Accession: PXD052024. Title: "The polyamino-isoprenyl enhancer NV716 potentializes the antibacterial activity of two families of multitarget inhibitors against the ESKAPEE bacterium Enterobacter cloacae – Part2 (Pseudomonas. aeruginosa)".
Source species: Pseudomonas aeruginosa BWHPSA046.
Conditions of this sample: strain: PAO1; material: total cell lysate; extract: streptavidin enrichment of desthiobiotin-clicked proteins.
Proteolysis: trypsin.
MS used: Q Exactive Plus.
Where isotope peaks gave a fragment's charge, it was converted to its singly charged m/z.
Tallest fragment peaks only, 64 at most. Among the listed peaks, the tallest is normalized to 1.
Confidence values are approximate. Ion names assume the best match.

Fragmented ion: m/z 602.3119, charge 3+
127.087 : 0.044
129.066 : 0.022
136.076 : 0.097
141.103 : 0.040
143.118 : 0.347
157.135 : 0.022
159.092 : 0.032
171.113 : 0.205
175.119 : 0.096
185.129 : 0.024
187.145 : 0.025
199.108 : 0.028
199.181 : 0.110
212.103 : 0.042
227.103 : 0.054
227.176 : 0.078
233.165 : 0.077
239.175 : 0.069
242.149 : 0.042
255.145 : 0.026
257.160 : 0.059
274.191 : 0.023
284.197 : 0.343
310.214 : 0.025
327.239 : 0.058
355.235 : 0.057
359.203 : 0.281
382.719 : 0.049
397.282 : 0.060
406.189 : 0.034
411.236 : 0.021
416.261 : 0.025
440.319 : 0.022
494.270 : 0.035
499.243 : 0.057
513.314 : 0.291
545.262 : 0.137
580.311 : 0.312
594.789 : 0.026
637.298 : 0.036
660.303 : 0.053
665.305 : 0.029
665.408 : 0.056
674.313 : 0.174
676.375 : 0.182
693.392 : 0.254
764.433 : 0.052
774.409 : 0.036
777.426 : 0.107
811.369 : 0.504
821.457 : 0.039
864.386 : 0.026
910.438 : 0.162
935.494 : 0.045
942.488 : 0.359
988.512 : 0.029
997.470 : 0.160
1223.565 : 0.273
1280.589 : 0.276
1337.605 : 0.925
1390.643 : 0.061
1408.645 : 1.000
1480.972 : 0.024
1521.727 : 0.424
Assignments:
1408.645 → y14
1337.605 → y13
811.369 → y7
1521.727 → y15
143.118 → a2
284.197 → b3
359.203 → y3
1280.589 → y12
1223.565 → y11
171.113 → b2
674.313 → y6
910.438 → y8
997.470 → y9
545.262 → y5
199.181 → internal II-CO
175.119 → y1
227.176 → internal II
1390.643 → y14-H2O
397.282 → b4
499.243 → y9++
355.235 → internal ILAG
227.103 → internal PE
660.303 → y13-H2O++
242.149 → internal LAG
212.103 → internal GGP
406.189 → y7++
199.108 → internal PE-CO
255.145 → y2-NH3
185.129 → internal LA
157.135 → internal LA-CO
129.066 → internal AG
Proposed peptide: GIILAGGPESVHEADSPR
Confidence: 99%
Precursor mass error: +1.3 ppm
Share of listed intensity explained: 70%
Observed mass: 1803.914 Da